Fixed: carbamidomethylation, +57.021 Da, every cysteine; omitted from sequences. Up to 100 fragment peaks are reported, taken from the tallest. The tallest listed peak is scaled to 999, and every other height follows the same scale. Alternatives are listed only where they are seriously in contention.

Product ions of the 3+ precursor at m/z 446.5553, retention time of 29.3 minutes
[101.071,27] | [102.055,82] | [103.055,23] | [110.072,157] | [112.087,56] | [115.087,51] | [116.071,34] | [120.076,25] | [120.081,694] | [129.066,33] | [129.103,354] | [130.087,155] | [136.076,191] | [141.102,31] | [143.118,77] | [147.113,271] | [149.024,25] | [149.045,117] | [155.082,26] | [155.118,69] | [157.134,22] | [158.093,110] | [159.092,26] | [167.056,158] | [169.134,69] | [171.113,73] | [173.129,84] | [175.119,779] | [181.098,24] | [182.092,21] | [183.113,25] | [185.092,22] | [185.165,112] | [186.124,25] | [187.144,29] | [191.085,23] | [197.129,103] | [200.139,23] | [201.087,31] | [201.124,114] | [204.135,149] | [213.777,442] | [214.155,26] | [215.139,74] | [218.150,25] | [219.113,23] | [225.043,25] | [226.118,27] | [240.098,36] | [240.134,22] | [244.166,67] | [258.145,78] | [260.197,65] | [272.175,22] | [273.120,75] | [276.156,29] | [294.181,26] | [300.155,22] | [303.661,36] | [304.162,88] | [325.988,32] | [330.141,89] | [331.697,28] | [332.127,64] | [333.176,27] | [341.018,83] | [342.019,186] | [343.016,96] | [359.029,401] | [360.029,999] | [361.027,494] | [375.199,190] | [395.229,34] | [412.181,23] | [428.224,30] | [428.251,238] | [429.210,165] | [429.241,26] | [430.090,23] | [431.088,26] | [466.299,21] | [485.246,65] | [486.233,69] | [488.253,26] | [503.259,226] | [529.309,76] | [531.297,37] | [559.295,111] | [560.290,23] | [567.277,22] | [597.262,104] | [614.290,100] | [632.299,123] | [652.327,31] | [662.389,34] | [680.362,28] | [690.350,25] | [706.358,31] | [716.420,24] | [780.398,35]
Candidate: KVMEAFEQAER, probability 99%
Modified residues: none
Formula: C57H92N16O19S
Calculated mass: 1336.6445 Da
Precursor error: -0.3 ppm
Matched intensity: 28%
Cleavages seen: 7 of 10
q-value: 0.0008
Precursor neutral mass: 1336.644 Da
Fragment ions: imm. Q 101.071, imm. E 102.055, imm. R-NH3 112.087, imm. F 120.081, y1-NH3 158.093, y1 175.119, y2 304.162, MEA internal 332.127, y3 375.199, y4-H2O 485.246, y4-NH3 486.233, b4 488.253, y4 503.259, a5 531.297, b5 559.295, y5-H2O 614.290, y5 632.299, b6 706.358

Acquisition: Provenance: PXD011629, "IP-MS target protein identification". Digestion: trypsin. Precursor fragmentation: HCD.